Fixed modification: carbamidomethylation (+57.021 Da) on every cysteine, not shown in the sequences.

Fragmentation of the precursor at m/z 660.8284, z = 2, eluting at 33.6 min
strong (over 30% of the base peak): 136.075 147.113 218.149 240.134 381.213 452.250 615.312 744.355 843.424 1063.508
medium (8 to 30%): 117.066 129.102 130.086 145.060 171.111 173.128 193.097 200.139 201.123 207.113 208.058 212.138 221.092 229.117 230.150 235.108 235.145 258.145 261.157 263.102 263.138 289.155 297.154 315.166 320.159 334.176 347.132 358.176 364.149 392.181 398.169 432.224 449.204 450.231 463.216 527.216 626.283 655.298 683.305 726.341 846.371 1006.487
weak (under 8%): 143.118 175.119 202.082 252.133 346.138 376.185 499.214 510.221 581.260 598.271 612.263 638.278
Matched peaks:
147.113,y(1) +K
218.149,y(2) +A
381.213,y(3) +Y
452.250,y(4) +A
615.312,y(5) +Y
744.355,y(6) +E
843.424,y(7) +V
1006.487,y(8) +Y
1063.508,y(9) +G
145.060,b(2) +GS
258.145,b(3) +I
315.166,b(4) +G
129.102,y(1)-H2O
130.086,y(1)-NH3
200.139,y(2)-H2O
201.123,y(2)-NH3
726.341,y(6)-H2O
240.134,b(3)-H2O
297.154,b(4)-H2O
117.066,a(2)
230.150,a(3)
143.118,internal IG-CO
171.111,internal IG
193.097,internal GY-CO
207.113,internal YA-CO
221.092,internal GY
229.117,internal VE
235.108,internal YA
235.145,internal YV-CO
263.138,internal YV
320.159,internal GYV
334.176,internal IGY
346.138,internal EYA-H2O
364.149,internal EYA
392.181,internal YVE
398.169,internal YAY
449.204,internal GYVE
463.216,internal VEYA
527.216,internal EYAY
136.075,imm(Y)
Best candidate: GSIGYVEYAYAK
Match confidence: secure
Modified residues: none
Molecular formula: C62H89N13O19
Mass error: +1.9 ppm
Share of listed intensity explained: 81%
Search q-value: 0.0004
Peptide ends: one end was not made by the enzyme
Order not fixed by the main ion series: G1-S2

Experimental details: The digesting enzyme was trypsin. The mass spectrometer used was Q Exactive, with HCD as the fragmentation method.